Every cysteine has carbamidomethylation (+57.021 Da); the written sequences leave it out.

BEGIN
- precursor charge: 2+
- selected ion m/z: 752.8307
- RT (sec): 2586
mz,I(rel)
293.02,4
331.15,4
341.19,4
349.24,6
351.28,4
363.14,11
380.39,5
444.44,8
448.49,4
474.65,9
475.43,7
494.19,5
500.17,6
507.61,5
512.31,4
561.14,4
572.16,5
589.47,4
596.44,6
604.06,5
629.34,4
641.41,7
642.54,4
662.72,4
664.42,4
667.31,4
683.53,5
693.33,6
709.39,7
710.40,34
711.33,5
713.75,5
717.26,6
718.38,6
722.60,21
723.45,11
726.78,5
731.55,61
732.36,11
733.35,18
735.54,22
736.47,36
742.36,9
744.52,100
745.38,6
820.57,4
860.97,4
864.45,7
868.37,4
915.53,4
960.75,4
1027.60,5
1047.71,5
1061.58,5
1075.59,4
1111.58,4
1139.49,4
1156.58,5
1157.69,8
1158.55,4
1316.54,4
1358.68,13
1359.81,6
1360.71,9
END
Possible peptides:
1) [+43.0058]-ERDGYVTYESDK 75%
Neutral mass: 1503.647 Da
Fragment matches:
735.54,a6
1358.68,b11
742.36,y6
444.44,b3
864.45,b7
641.41,y5
1359.81,b11 iso1
349.24,y3
1061.58,y9
1027.60,b8
1156.58,b9
664.42,b5
1139.49,b9-NH3

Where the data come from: The sample derives from Bacillus subtilis subsp. subtilis str. 168. Experimental condition: strain: 168 trp+; material: cells; extract: Lys-C digest; method: LTQ Orbitrap Elite, CID. Which fragmentation method? CID. Fragments were measured at unit resolution, so match them within 0.5 m/z.